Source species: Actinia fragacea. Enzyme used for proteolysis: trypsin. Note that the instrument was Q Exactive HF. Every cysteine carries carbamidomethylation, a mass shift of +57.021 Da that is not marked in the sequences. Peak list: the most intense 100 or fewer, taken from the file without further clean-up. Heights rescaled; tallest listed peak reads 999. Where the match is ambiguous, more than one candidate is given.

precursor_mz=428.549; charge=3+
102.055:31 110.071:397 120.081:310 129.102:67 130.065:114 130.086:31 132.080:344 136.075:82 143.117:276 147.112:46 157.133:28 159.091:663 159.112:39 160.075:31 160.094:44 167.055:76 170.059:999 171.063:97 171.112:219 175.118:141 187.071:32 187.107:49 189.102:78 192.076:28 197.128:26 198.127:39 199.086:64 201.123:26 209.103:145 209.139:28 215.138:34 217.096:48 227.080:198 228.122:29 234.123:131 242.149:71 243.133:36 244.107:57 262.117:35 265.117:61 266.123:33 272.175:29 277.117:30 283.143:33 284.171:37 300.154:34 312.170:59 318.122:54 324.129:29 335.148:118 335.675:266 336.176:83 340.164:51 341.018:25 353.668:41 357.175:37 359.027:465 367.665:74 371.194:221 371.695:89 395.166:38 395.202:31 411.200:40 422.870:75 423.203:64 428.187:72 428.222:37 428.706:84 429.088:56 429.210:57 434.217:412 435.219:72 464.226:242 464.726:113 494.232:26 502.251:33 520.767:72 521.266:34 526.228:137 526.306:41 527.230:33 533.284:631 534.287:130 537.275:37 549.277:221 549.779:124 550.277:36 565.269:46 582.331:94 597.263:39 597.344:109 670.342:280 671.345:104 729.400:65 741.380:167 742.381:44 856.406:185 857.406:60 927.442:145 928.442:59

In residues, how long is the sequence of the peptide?
11 residues.

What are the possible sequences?
#1 WGLADAHVVCR: 99%

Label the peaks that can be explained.
| m/z | ion |
|---|---|
| 175.118 | y1 |
| 335.148 | y2 |
| 434.217 | y3 |
| 533.284 | y4 |
| 670.342 | y5 |
| 335.675 | y5²⁺ |
| 741.380 | y6 |
| 371.194 | y6²⁺ |
| 856.406 | y7 |
| 927.442 | y8 |
| 464.226 | y8²⁺ |
| 520.767 | y9²⁺ |
| 549.277 | y10²⁺ |
| 244.107 | b2 |
| 318.122 | y2-NH3 |
| 422.870 | prec-NH3³⁺ |
| 143.117 | int. GL-CO |
| 171.112 | int. GL |
| 187.071 | int. AD |
| 209.103 | int. AH |
| 242.149 | int. GLA |
| 300.154 | int. LAD |
| 324.129 | int. DAH |
| 357.175 | int. GLAD |
| 395.166 | int. ADAH |
| 110.071 | imm. H |
| 159.091 | imm. W |
| 160.094 | imm. W isotope |
| 336.176 | y5²⁺ isotope |
| 371.695 | y6²⁺ isotope |
| 423.203 | prec-NH3³⁺ isotope |
| 435.219 | y3 isotope |
| 464.726 | y8²⁺ isotope |
| 521.266 | y9²⁺ isotope |
| 534.287 | y4 isotope |
| 549.779 | y10²⁺ isotope |
| 550.277 | y10²⁺ 2nd isotope |
| 671.345 | y5 isotope |
| 742.381 | y6 isotope |
| 857.406 | y7 isotope |
| 928.442 | y8 isotope |

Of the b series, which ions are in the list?
b2.

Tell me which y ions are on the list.
y1, y2, y3, y4, y5, y6, y7, y8, y9 and y10.